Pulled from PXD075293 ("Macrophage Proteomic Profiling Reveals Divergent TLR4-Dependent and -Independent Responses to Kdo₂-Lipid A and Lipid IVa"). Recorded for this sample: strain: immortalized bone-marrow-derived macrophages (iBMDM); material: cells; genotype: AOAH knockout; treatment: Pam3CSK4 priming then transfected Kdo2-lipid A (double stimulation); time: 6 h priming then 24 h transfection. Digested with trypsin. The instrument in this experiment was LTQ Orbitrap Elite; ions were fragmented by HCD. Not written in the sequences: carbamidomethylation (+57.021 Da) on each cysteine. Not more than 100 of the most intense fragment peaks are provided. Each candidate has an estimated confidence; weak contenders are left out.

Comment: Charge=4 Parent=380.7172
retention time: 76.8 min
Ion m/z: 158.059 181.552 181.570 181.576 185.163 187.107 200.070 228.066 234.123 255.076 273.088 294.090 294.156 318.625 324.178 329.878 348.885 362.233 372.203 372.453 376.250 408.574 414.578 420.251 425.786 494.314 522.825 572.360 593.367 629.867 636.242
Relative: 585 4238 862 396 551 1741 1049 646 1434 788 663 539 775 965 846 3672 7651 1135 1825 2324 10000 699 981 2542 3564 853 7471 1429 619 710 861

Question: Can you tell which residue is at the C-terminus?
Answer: Arginine, symbol R.

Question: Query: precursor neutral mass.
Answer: By the relation M = (m/z − 1.00728) × 4, M is 1518.840 Da.

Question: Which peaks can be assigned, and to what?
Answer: {"y(6)++": 376.25, "y(7)++ +V": 425.79, "y(8)++ +H": 494.31, "y(8)+++": 329.88, "y(9)++ +G": 522.83, "y(9)+++": 348.89, "y(10)++ +V": 572.36, "y(11)++ +D": 629.87, "y(11)+++": 420.25, "a(2)": 234.12, "int(VGH)": 294.16}

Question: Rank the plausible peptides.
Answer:
#1 NFDVGHVPIRLPR | 99%